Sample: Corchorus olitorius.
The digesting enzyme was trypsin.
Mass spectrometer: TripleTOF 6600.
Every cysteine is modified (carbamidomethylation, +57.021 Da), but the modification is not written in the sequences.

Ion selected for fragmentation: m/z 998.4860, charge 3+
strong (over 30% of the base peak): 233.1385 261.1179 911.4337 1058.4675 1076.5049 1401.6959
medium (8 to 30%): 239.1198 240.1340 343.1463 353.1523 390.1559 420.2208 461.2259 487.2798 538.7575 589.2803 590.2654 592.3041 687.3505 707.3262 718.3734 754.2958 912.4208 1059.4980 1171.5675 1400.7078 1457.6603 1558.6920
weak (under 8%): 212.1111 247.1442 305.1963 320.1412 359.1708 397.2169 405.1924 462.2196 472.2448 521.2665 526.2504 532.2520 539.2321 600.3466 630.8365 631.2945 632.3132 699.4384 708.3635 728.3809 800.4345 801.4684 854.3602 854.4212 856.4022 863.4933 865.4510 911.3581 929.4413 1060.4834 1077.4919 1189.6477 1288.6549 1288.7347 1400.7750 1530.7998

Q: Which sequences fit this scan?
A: M[Oxidation]IEAEKPNFIVFTGDNIFGFDATDSAK (confidence 0.99)

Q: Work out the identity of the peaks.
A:
| m/z | ion |
|---|---|
| 1076.50 | b(9) |
| 1058.47 | y(10) |
| 261.12 | b(2) |
| 911.43 | y(9) |
| 233.14 | a(2) |
| 592.30 | y(6) |
| 1457.66 | y(14) |
| 590.27 | b(5) |
| 1171.57 | y(11) |
| 1059.50 | b(9)-NH3 |
| 912.42 | b(8)-NH3 |
| 707.33 | y(7) |
| 1558.69 | y(15) |
| 390.16 | b(3) |
| 718.37 | b(12)++ |
| 420.22 | y(4) |
| 538.76 | b(9)++ |
| 359.17 | int(PNF) |
| 929.44 | b(8) |
| 521.27 | y(5) |
| 247.14 | int(VF) |
| 865.45 | b(8)-CH4SO |
| 526.25 | b(5)-CH4SO |
| 1288.65 | b(11) |
| 854.36 | y(8) |
| 1077.49 | b(9) iso1 |

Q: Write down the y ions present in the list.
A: y4, y5, y6, y7, y8, y9, y10, y11, y14 and y15.

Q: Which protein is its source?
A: Calcineurin-like phosphoesterase domain-containing protein (COLO4_23078, A0A1R3IIF4), residues 90 to 116.

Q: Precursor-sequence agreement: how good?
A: Theoretical m/z 998.4794; mass error +6.6 ppm.

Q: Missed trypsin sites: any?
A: No, none.